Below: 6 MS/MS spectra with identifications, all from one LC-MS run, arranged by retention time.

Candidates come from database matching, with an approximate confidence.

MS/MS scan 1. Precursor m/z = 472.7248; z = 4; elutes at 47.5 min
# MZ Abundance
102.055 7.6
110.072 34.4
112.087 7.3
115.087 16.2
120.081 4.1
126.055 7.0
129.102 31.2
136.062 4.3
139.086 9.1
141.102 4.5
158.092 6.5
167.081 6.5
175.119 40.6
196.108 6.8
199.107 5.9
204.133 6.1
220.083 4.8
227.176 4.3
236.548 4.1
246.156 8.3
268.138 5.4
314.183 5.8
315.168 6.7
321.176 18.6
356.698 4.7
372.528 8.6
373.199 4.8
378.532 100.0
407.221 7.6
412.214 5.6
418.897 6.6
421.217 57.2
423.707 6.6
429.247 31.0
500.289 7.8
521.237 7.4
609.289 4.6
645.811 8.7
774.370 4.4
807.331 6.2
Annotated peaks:
* 102.055 = Imm-E
* 112.087 = Imm-R-NH3
* 129.102 = y1-H2O
* 204.133 = y2
* 314.183 = y3-H2O
* 315.168 = y6++
* 321.176 = b5++
* 356.698 = b6++
* 412.214 = y4-NH3
* 421.217 = b7++
* 429.247 = y4
* 500.289 = y5
* 645.811 = b12-H3PO4++
Call: RRVNDAEPGS[+79.9663]PEAPQGK
Chance of being right: 90%
Share of listed intensity explained: 38% | Protein: ATP-dependent RNA helicase DDX51 (DDX51, Q8N8A6) | Precursor neutral mass: 1886.870 Da

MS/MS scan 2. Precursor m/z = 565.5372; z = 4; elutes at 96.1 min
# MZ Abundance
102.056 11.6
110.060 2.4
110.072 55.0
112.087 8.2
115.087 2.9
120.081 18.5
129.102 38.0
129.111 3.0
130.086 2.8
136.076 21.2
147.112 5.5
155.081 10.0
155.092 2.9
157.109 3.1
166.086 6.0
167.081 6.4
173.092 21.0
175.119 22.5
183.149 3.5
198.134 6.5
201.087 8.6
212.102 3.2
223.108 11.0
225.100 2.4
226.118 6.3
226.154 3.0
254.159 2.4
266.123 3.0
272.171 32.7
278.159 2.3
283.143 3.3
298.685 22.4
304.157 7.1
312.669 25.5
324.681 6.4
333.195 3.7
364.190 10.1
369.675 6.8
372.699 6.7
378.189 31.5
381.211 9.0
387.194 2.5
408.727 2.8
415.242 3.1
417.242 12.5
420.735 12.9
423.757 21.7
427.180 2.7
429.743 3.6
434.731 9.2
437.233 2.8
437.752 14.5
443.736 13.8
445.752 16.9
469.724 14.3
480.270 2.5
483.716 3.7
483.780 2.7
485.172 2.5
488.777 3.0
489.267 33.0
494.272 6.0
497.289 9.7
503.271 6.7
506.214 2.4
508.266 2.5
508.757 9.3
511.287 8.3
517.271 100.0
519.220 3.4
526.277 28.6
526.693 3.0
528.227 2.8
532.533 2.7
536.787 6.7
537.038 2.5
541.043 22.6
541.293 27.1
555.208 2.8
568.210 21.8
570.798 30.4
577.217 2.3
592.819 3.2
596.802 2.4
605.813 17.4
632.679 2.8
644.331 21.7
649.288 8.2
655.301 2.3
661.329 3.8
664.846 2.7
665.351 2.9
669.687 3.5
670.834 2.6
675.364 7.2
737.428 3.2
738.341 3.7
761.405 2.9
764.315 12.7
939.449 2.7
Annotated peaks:
* 110.072 = Imm-H
* 112.087 = Imm-R-NH3
* 120.081 = Imm-F
* 136.076 = Imm-Y
* 157.109 = y1-H2O
* 175.119 = y1
* 226.118 = internal GPA
* 254.159 = y2-H2O
* 266.123 = b2
* 272.171 = y2
* 298.685 = y5++
* 333.195 = y6-H3PO4++
* 372.699 = b6-NH3++
* 381.211 = b6++
* 417.242 = y8-H3PO4++
* 437.752 = b7++
* 445.752 = y9-H3PO4++
* 489.267 = y10-H3PO4++
* 511.287 = b8++
* 541.043 = precursor-H3PO4++++
* 541.293 = precursor-H3PO4++++ 13C
* 570.798 = y11-H3PO4++
* 592.819 = b9++
* 644.331 = y12-H3PO4++
* 664.846 = b11++
* 665.351 = b11++ 13C
Call: HQRKPNIFYSGPAS[+79.9663]PARPR
Chance of being right: 99%
Share of listed intensity explained: 39% | Protein: ATPase family AAA domain-containing protein 2 (ATAD2, Q6PL18) | Precursor neutral mass: 2258.120 Da

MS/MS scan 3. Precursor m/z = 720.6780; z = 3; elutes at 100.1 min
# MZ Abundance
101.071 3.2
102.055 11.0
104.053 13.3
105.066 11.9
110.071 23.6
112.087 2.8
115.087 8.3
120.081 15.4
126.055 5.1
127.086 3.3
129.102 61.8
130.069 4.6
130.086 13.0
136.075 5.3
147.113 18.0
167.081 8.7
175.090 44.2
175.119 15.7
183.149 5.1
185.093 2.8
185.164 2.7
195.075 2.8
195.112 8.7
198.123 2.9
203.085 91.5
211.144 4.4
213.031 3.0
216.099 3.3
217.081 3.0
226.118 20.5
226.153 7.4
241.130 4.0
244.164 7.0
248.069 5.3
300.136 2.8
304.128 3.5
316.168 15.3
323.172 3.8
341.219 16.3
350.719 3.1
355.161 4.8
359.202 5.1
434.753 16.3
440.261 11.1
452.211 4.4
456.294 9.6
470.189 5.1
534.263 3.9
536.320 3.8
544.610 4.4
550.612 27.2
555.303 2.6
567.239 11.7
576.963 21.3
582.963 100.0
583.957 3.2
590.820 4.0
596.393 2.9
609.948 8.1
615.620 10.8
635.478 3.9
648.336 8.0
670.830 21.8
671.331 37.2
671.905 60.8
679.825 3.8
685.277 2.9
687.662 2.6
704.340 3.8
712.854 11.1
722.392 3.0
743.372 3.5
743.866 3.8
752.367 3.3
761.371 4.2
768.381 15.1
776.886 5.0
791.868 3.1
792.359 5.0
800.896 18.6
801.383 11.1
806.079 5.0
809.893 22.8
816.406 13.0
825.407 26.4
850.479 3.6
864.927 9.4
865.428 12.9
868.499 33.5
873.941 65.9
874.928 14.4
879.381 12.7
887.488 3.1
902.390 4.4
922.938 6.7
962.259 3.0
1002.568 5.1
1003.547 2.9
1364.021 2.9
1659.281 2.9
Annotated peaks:
* 101.071 = Imm-Q
* 102.055 = Imm-E
* 104.053 = Imm-M
* 112.087 = Imm-R-NH3
* 129.102 = y1-H2O
* 130.086 = y1-NH3
* 147.113 = y1
* 175.090 = a2
* 203.085 = b2
* 316.168 = b3
* 323.172 = internal PPQ
* 355.161 = internal PQE
* 434.753 = y7++
* 452.211 = internal PPQE
* 470.189 = internal PQED
* 555.303 = y10-H3PO4++
* 567.239 = internal PPQED
* 590.820 = y11-H3PO4++
* 615.620 = y16+++
* 648.336 = y12-H3PO4++
* 712.854 = y13-H3PO4++
* 722.392 = internal PPRQKD
* 776.886 = y14-H3PO4++
* 825.407 = y15-H3PO4++
* 850.479 = y7-H2O
* 868.499 = y7
* 873.941 = y16-H3PO4++
* 922.938 = y16++
Call: MALPPQEDATAS[+79.9663]PPRQKDK
Chance of being right: 85%
Other possibilities: MALPPQEDAT[+79.9663]ASPPRQKDK (prob. 15%)
The fragments leave the site open.
Share of listed intensity explained: 41% | Protein: Serine/arginine repetitive matrix protein 2 (SRRM2, Q9UQ35) | Precursor neutral mass: 2159.012 Da

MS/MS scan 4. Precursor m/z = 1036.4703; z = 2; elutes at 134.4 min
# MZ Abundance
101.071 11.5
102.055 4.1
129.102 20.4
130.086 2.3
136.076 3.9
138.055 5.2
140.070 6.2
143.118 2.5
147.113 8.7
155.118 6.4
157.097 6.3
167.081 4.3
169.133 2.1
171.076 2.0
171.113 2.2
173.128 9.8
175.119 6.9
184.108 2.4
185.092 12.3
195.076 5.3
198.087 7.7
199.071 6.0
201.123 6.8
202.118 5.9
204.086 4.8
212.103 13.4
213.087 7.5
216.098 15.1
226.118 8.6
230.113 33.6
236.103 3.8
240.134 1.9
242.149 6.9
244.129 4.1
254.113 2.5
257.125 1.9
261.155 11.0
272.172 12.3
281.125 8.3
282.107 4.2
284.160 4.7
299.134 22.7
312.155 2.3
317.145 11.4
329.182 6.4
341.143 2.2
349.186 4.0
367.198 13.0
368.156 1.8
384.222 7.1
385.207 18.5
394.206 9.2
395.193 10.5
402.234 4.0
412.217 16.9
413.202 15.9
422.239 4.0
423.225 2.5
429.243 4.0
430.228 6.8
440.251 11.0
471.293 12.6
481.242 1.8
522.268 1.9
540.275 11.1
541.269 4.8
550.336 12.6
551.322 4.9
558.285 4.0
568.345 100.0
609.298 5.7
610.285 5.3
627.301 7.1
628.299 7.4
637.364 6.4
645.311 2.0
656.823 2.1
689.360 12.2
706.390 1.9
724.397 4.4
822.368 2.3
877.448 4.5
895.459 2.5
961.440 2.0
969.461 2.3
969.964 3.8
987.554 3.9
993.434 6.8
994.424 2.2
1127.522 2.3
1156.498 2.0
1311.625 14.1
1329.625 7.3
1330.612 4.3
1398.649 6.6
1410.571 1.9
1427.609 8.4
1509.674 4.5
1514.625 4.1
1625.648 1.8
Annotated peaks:
* 101.071 = a1
* 129.102 = y1-H2O
* 130.086 = y1-NH3
* 136.076 = Imm-Y
* 147.113 = y1
* 157.097 = internal SP-CO
* 167.081 = internal SP-H2O
* 173.128 = internal SI-CO
* 185.092 = internal SP
* 198.087 = internal QS-H2O
* 201.123 = internal SI
* 202.118 = a2
* 212.103 = b2-H2O
* 213.087 = b2-NH3
* 216.098 = internal QS
* 230.113 = b2
* 242.149 = internal IQ
* 244.129 = y2-NH3
* 261.155 = y2
* 299.134 = b3-H2O
* 317.145 = b3
* 329.182 = internal SIQ
* 402.234 = a4
* 412.217 = b4-H2O
* 413.202 = b4-NH3
* 422.239 = internal PPLN
* 430.228 = b4
* 471.293 = y4
* 540.275 = b5-H2O
* 541.269 = b5-NH3
* 551.322 = y5-NH3
* 558.285 = b5
* 568.345 = y5
* 627.301 = b6-H2O
* 628.299 = b6-NH3
* 637.364 = y6-H3PO4
* 645.311 = b6
* 724.397 = y7-H3PO4
* 822.368 = y7
* 895.459 = y9-H3PO4
* 993.434 = y9
* 1156.498 = y10
* 1329.625 = y13-H3PO4
* 1410.571 = y13-NH3
* 1427.609 = y13
* 1514.625 = y14
Call: QTSIQSPSSYGNSS[+79.9663]PPLNK
Chance of being right: 95%
Share of listed intensity explained: 63% | Protein: Tumor protein 63 (TP63, Q9H3D4) | Precursor neutral mass: 2070.926 Da

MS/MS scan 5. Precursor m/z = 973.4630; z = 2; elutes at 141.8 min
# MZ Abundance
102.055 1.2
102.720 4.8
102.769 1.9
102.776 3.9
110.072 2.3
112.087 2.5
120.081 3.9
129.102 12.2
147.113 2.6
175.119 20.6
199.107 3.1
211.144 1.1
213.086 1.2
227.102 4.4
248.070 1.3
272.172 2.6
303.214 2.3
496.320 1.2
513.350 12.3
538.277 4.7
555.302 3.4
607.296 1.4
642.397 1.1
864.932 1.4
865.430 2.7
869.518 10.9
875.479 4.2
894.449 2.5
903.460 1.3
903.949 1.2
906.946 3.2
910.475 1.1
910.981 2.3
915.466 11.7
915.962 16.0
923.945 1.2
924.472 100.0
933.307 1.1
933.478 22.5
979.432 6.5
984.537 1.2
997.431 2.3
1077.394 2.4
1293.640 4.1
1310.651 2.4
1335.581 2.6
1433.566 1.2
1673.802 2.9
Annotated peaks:
* 102.055 = Imm-E
* 112.087 = Imm-R-NH3
* 120.081 = Imm-F
* 175.119 = y1
* 199.107 = internal EP-CO
* 211.144 = internal PI
* 227.102 = internal EP
* 303.214 = y2
* 496.320 = y4-NH3
* 513.350 = y4
* 538.277 = b4
* 607.296 = b5-H3PO4
* 642.397 = y5
* 869.518 = y7
* 924.472 = precursor-H3PO4++
* 979.432 = b8-H3PO4
* 984.537 = y8
* 1077.394 = b8
* 1335.581 = b11-H3PO4
* 1433.566 = b11
Call: FSFRS[+79.9663]QEDLNEPIKR
Chance of being right: 98%
Share of listed intensity explained: 61% | Protein: CLIP-associating protein 1 (CLASP1, Q7Z460) | Precursor neutral mass: 1944.911 Da

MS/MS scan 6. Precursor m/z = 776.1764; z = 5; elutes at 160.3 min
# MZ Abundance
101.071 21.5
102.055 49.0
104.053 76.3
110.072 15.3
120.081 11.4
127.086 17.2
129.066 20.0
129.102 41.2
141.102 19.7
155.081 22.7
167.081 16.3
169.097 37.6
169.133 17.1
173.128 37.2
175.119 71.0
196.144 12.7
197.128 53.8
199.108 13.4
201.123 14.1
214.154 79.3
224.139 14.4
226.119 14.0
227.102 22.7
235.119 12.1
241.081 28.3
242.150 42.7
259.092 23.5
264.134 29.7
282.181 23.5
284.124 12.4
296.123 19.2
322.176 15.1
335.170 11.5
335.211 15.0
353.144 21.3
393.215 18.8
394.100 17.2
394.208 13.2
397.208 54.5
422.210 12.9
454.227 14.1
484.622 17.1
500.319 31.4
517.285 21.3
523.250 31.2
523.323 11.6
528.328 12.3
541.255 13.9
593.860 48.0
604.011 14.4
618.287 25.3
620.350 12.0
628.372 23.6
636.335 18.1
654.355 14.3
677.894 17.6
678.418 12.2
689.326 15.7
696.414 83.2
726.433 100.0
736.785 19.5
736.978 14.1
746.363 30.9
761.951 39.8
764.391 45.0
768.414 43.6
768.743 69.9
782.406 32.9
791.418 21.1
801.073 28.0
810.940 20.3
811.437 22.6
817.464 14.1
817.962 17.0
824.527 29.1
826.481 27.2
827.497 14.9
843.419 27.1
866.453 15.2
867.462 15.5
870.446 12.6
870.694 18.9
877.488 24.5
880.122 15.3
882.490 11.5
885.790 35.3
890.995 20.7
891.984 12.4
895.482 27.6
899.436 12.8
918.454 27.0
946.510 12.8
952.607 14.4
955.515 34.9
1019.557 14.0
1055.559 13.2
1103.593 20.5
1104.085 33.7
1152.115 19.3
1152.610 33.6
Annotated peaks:
* 101.071 = a1
* 102.055 = Imm-E
* 104.053 = Imm-M
* 110.072 = Imm-H
* 127.086 = internal GP-CO
* 141.102 = internal PA-CO
* 155.081 = internal GP
* 169.097 = internal PA
* 169.133 = internal PV-CO
* 173.128 = internal SL-CO
* 175.119 = y1
* 197.128 = internal PV
* 199.108 = internal PE-CO
* 201.123 = internal SL
* 214.154 = a2
* 224.139 = b2-H2O
* 226.119 = internal PQ
* 227.102 = internal PE
* 235.119 = internal PH
* 241.081 = internal EE-H2O
* 242.150 = b2
* 259.092 = internal EE
* 282.181 = internal LPA
* 284.124 = internal GPE
* 322.176 = b3-NH3
* 393.215 = b4-NH3
* 394.100 = internal PES[+79.9663]
* 394.208 = internal PPAQ
* 397.208 = internal PALD
* 454.227 = internal PALDG
* 517.285 = y13+++
* 523.250 = internal PPAQE
* 523.323 = b5
* 528.328 = y4
* 593.860 = y10++
* 628.372 = y11-H3PO4++
* 696.414 = y6
* 726.433 = y13-H3PO4++
* 761.951 = y14-H3PO4++
* 764.391 = b8-H2O
* 782.406 = b8
* 801.073 = y21+++
* 810.940 = y14++
* 811.437 = y14++ 13C
* 826.481 = y15-H3PO4++
* 866.453 = y15-H2O++
* 890.995 = y16-H3PO4++
* 895.482 = b9
* 952.607 = y8
* 955.515 = y17-H3PO4++
* 1103.593 = y20-H3PO4++
* 1104.085 = y20-H3PO4++ 13C
* 1152.115 = y21-H3PO4++
* 1152.610 = y21-H3PO4++ 13C
Call: QLPALDGSLMGPES[+79.9663]PPAQEEEAPVS[+79.9663]PHKKPAPQKR
Chance of being right: 98%
Share of listed intensity explained: 64% | Protein: Protein KRI1 homolog (KRI1, Q8N9T8) | Precursor neutral mass: 3875.846 Da

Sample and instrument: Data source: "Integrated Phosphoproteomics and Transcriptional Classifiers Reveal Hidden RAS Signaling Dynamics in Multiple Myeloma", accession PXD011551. The sample comes from Homo sapiens. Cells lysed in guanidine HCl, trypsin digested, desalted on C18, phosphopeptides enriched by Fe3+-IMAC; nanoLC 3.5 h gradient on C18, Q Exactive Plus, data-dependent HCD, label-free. Experimental condition: health: multiple myeloma; strain: AMO-1; extract: phosphopeptide enrichment (Fe3+-IMAC). Digested with trypsin. Instrument: Q Exactive Plus; fragmentation: HCD.